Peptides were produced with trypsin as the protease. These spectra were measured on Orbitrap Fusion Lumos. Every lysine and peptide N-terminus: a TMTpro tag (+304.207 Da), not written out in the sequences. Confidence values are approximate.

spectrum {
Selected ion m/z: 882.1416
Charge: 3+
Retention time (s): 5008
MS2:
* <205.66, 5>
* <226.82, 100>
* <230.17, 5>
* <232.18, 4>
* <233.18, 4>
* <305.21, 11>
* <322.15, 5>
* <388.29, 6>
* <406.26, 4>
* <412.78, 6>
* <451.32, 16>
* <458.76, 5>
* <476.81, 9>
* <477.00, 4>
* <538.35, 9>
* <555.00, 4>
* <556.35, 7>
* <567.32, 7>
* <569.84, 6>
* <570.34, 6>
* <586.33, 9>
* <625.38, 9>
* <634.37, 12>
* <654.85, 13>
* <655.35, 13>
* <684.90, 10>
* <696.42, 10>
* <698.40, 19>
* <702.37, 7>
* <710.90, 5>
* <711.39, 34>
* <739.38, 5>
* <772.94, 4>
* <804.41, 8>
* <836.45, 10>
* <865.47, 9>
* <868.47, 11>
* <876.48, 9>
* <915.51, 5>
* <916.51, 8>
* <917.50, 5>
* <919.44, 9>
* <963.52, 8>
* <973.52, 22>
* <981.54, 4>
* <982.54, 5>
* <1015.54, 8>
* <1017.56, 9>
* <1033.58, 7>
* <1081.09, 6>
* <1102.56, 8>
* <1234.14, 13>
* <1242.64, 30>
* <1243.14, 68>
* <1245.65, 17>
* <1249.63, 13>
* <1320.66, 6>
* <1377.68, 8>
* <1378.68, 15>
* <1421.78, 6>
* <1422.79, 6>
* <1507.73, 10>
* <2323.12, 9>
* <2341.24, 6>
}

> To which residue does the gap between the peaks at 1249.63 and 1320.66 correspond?
Between the peaks lies a gap of 71.03, matching alanine (A), for which the residue mass is 71.04.

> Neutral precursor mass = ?
First m/z − 1.00728, then × 3: 2643.403 Da.

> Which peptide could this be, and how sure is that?
SKQWEGAFEGLTAGVNWR
Estimated probability: 99%
Lower-ranked matches: none close

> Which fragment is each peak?
| m/z | ion |
|---|---|
| 973.52 | y9 |
| 698.40 | b7 2+ |
| 1249.63 | y11 |
| 634.37 | b5 2+ |
| 305.21 | tag ion |
| 836.45 | b9 2+ |
| 476.81 | b3 2+ |
| 876.48 | prec-NH3 3+ |
| 1102.56 | y10 |
| 963.52 | b12-NH3 2+ |
| 1377.68 | y13 |
| 702.37 | y6 |
| 1320.66 | y12 |
| 570.34 | b4 2+ isotope |
| 412.78 | b2 2+ |
| 569.84 | b4 2+ |
| 458.76 | y8 2+ |
Further peaks fit a co-eluting peptide: ATGDIATVHHLPPTLMAQWYFGDASSK, charge 4, m/z 881.46; its peaks: y1 451.32, y2 538.35, y3 625.38, y4 696.42, y6 868.47, y7 1015.54, b8 1033.58